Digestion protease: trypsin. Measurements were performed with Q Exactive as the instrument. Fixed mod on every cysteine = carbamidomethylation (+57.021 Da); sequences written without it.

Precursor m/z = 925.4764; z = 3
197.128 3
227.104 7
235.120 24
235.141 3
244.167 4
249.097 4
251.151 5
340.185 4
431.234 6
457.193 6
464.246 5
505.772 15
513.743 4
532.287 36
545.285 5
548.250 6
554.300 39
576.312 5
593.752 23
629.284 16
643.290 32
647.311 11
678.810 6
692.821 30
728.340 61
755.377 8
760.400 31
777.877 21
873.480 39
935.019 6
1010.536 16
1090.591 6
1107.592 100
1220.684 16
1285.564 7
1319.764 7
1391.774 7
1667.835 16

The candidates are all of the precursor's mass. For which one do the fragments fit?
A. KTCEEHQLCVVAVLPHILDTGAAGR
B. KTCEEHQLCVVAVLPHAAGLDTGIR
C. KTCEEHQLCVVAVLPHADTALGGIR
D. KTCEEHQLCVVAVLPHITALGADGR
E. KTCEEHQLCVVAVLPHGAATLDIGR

Candidate A. The b and y ions that match come to 20 for A, 16 for B, 16 for C, 17 for D and 16 for E.

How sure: almost certain, 99%
Annotated peaks: 1107.592 y11, 728.340 b12++, 873.480 y9, 554.300 y11++, 532.287 y6, 643.290 b10++, 760.400 y8, 692.821 b11++, 235.120 int PH, 593.752 b9++, 777.877 b13++, 1667.835 b14, 1010.536 y10, 1220.684 y12, 505.772 y10++, 647.311 y7, 1319.764 y13, 1285.564 b10, 431.234 y5, 457.193 b7++, 576.312 int PHILD, 251.151 int HI, 545.285 y11-H2O++, 513.743 b8++